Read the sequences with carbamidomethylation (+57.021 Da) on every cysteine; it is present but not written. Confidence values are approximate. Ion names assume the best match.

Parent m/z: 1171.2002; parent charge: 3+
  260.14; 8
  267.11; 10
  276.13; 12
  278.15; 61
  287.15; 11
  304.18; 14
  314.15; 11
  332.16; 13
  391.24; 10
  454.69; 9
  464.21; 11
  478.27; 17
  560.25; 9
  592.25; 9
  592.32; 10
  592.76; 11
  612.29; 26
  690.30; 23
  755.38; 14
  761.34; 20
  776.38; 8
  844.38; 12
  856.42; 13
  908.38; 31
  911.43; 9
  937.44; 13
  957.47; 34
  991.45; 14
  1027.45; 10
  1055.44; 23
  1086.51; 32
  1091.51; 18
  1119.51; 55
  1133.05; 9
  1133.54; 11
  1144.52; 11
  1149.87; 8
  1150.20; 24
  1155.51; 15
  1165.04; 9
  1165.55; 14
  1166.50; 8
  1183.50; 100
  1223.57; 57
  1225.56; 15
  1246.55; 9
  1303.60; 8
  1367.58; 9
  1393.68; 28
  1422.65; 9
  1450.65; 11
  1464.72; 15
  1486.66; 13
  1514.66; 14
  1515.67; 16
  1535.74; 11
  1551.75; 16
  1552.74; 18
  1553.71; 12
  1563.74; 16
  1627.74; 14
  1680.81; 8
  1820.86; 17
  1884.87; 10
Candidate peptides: unidentified

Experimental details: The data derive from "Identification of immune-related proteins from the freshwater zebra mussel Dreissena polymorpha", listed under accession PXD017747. Origin (species): Dreissena polymorpha. Proteins were subjected to digestion with trypsin. Instrument = Q Exactive HF.